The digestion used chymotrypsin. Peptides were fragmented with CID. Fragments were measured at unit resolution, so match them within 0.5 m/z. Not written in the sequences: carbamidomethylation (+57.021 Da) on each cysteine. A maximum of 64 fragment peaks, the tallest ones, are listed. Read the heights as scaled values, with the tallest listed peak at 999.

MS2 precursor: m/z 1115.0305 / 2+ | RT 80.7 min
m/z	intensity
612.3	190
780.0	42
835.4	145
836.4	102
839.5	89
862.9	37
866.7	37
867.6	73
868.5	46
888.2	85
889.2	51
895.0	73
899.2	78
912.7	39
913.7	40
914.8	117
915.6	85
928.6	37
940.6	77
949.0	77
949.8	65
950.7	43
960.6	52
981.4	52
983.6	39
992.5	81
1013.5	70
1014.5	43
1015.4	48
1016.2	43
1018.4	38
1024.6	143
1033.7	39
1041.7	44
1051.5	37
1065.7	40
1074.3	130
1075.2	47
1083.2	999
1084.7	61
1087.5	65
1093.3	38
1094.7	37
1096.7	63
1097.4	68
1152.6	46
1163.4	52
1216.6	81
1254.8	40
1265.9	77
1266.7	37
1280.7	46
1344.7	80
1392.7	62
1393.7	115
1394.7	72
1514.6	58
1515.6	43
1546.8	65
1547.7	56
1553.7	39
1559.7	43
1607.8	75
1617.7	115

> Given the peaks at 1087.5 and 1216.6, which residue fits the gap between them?
Delta = 129.1; match: glutamate (E) (residue mass 129.0).

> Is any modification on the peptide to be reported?
Yes - oxidation on M9.

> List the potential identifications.
RQVLDNLTM[+15.9949]EKSDLEMQY
Match confidence: 0.99

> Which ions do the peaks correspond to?
1013.5 [y8]; 1617.7 [y13]; 612.3 [b5]; 839.5 [b7]; 940.6 [b8]; 1087.5 [b9]; 1216.6 [b10]; 1344.7 [b11]; 1546.8 [b13]; 1024.6 [b17^2]; 1014.5 [y8 13C]; 1547.7 [b13 13C]

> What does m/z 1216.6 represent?
The annotation at m/z 1216.6 is b10, which stands for the first 10 residues (RQVLDNLTME), charge 1+.